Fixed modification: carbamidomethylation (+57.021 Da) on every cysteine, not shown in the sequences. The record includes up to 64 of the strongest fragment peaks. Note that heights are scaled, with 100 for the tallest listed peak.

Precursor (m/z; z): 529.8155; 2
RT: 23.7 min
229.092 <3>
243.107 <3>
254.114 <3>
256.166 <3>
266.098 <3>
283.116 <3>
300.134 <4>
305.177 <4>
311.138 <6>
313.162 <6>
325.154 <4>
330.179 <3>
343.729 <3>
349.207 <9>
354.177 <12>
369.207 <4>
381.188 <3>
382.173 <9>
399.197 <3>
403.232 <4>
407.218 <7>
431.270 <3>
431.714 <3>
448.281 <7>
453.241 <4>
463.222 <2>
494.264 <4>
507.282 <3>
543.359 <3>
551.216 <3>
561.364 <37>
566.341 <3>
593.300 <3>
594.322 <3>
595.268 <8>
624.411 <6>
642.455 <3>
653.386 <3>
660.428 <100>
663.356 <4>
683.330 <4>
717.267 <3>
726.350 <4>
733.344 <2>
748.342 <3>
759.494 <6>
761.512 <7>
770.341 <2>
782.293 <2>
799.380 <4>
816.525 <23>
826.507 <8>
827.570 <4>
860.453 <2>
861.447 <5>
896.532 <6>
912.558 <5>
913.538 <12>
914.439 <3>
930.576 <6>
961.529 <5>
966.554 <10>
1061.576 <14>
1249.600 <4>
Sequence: GANGVVIVTTK
Reliability: 0.99
Precursor error: +3.1 ppm
Explained intensity: 53%
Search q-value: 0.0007
From protein: TonB-linked outer membrane protein, SusC/RagA family (SAMN05444388_1266, A0A1M5W982)
Protein positions: 241-251
Taxon: Flavobacterium johnsoniae
Neutral mass: 1057.616 Da
Residues the ladder does not order: G1-A2, T9-K11
Marked peaks: 243.11 (b3) | 256.17 (GVV internal) | 300.13 (b4) | 349.21 (y3) | 381.19 (b5-H2O) | 382.17 (b5-NH3) | 399.20 (b5) | 448.28 (y4) | 543.36 (y5-H2O) | 561.36 (y5) | 594.32 (b7-NH3) | 660.43 (y6) | 759.49 (y7) | 816.53 (y8) | 912.56 (y9-H2O) | 913.54 (y9-NH3) | 930.58 (y9)

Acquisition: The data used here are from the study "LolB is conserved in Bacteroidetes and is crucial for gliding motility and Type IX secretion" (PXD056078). The sample was obtained from Flavobacterium johnsoniae. Proteolytic enzyme: trypsin. The data come from timsTOF Pro.